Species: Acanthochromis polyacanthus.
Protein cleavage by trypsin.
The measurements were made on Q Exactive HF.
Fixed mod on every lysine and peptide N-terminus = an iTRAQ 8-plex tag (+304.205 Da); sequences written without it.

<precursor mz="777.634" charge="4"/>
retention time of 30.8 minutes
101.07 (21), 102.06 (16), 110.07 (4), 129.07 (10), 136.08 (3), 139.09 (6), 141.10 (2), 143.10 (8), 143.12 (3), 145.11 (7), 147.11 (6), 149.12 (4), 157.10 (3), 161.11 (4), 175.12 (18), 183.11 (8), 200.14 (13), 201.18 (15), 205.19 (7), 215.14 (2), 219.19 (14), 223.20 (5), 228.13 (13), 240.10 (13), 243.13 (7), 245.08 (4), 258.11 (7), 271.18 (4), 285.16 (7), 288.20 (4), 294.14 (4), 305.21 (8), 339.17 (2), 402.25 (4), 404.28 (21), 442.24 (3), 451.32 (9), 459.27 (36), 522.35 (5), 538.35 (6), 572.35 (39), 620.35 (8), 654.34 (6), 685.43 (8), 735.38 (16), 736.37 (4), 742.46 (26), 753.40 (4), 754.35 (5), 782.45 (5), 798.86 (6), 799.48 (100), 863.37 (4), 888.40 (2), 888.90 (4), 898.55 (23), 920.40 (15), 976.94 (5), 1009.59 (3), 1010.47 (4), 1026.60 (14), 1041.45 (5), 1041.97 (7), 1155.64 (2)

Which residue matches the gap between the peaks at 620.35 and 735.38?
Gap of 115.03 observed, consistent with residue mass 115.03 for aspartate (D).

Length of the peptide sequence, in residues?
It has 25 residues.

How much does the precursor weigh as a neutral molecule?
From (m/z − 1.00728) × 4 we get 3106.507 Da.

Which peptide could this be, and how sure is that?
VTDDARENEM[Oxidation]DENLEQVGGIIGNLR - 99%

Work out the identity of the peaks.
  799.48 y8
  572.35 y5
  459.27 y4
  742.46 y7
  898.55 y9
  404.28 b1
  101.07 imm. Q
  175.12 y1
  102.06 imm. E
  735.38 b4
  920.40 b13^2
  1026.60 y10
  240.10 int. EQ-H2O
  200.14 int. NL-CO
  228.13 int. NL
  305.21 cleaved tag
  685.43 y6
  620.35 b3
  285.16 int. QVG
  243.13 int. LE
  258.11 int. EQ
  798.86 b11^2
  782.45 y8-NH3
  976.94 b14^2
  1041.45 b15^2
  245.08 int. DE
  863.37 b12^2
  402.25 y3
  288.20 y2
  271.18 y2-NH3
  442.24 y4-NH3
  157.10 int. VG
  1009.59 y10-NH3
  215.14 int. LE-CO
  1155.64 y11